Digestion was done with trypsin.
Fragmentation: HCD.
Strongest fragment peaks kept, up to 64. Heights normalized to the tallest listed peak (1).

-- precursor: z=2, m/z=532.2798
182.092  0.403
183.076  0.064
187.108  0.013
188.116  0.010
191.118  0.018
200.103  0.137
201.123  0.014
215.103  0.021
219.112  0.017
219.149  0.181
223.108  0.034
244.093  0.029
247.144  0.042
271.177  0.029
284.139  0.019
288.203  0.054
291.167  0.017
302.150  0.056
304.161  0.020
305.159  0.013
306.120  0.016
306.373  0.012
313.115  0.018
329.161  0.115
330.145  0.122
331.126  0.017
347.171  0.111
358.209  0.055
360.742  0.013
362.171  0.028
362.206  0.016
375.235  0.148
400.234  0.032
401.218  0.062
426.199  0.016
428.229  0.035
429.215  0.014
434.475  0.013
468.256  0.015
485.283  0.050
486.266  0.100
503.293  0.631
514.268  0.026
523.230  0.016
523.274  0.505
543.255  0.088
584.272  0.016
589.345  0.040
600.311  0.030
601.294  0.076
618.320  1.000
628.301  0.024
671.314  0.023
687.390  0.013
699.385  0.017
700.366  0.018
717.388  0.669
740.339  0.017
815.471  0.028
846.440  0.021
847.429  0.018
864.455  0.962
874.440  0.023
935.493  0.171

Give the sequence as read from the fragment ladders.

A precursor at m/z 532.2798 with charge 2+ means a neutral mass of 1062.545 Da.

With water plus a proton (19.018) as the starting point, the y ladder from the C-terminus reads:
y2 288.203: +269.185 = a mass that would fit L/I + R
y3 375.235: +87.032 = S
y4 503.293: +128.058 = Q
y5 618.320: +115.027 = D
y6 717.388: +99.068 = V
y7 864.455: +147.067 = F
y8 935.493: +71.038 = A
Last y -> MH+ (whole peptide): 128.06 = Q

The b-ion series, read from the N-terminus, with a start of 1.007 (one proton):
b2 200.103: +199.096 = a mass that would fit A + Q
b3 347.171: +147.068 = F

These steps get as far as QAFVDQS<269.185>, leaving the gaps open.

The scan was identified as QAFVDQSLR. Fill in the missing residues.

- LR: calculated 269.185, observed 269.185
Calculated mass 1062.546 Da; observed 1062.545 Da.

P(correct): 99%
Labelled peaks: 288.203 [y2], 375.235 [y3], 503.293 [y4], 618.320 [y5], 717.388 [y6], 864.455 [y7], 935.493 [y8], 200.103 [b2], 347.171 [b3], 271.177 [y2-NH3], 358.209 [y3-NH3], 485.283 [y4-H2O], 486.266 [y4-NH3], 600.311 [y5-H2O], 601.294 [y5-NH3], 699.385 [y6-H2O], 700.366 [y6-NH3], 846.440 [y7-H2O], 847.429 [y7-NH3], 182.092 [b2-H2O], 183.076 [b2-NH3], 329.161 [b3-H2O], 330.145 [b3-NH3], 428.229 [b4-H2O], 429.215 [b4-NH3], 543.255 [b5-H2O], 671.314 [b6-H2O], 523.274 [precursor-H2O 2+], 187.108 [VD-CO internal], 191.118 [AF-CO internal], 201.123 [SL internal], 215.103 [VD internal], 219.112 [AF internal], 219.149 [FV-CO internal], 244.093 [DQ internal], 247.144 [FV internal], 313.115 [DQS-H2O internal], 331.126 [DQS internal], 362.171 [FVD internal]